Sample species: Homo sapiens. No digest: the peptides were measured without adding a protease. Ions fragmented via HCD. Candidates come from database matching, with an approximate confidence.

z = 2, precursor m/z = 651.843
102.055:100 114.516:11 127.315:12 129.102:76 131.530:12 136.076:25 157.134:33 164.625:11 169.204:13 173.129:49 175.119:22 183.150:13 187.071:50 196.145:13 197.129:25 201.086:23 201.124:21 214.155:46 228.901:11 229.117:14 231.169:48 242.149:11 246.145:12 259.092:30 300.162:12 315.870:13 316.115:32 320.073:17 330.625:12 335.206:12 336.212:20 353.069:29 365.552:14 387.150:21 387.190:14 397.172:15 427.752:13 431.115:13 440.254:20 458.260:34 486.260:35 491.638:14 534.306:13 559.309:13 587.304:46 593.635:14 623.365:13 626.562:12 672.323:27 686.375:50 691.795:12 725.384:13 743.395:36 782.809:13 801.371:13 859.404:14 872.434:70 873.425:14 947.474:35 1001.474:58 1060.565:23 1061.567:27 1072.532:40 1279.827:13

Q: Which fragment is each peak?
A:
m/z 231.169: y2 +IV
m/z 201.124: b2 +SL
m/z 458.260: b4 +KE
m/z 587.304: b5 +E
m/z 686.375: b6 +V
m/z 743.395: b7 +G
m/z 872.434: b8 +E
m/z 1001.474: b9 +E
m/z 1072.532: b10 +A
m/z 440.254: b4-18
m/z 725.384: b7-18
m/z 173.129: a2
m/z 559.309: a5
m/z 316.115: internal-GEE
m/z 387.150: internal-GEEA
m/z 387.190: internal-KEE
m/z 102.055: E immonium

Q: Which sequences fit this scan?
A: SLKEEVGEEAIV, probability 99%

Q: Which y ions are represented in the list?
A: y2.

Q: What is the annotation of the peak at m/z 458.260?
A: The peak at m/z 458.260 is b4: the first 4 residues (SLKE), charge 1+.